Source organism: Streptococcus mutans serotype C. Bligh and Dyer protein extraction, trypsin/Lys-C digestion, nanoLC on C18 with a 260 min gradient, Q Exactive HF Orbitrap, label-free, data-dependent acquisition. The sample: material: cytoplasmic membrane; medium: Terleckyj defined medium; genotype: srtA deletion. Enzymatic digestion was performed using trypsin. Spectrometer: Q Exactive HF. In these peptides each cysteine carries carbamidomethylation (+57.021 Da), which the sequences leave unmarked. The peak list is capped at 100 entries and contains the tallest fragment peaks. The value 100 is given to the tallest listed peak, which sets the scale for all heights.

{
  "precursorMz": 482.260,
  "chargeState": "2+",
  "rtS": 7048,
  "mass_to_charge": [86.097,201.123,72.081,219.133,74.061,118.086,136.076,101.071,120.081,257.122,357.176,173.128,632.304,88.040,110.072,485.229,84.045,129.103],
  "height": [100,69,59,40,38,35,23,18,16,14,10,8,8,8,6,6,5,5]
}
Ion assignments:
| m/z | ion |
|---|---|
| 72.081 | imm. V |
| 74.061 | imm. T |
| 84.045 | imm. Q-NH3 |
| 86.097 | imm. L/I |
| 88.040 | a1 |
| 101.071 | imm. Q |
| 118.086 | y1 |
| 120.081 | imm. F |
| 201.123 | a2 |
| 219.133 | y2 |
| 257.122 | int(QQ) |
| 357.176 | b3 |
| 485.229 | b4 |
| 632.304 | b5 |
Top candidate: DLQQFLTV
How sure: near certain, 99%
Chemical formula: C44H70N10O14
Intensity explained: 91%
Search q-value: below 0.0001
Precursor neutral mass: 962.505 Da
Residues whose order the peaks leave open: D1-Q3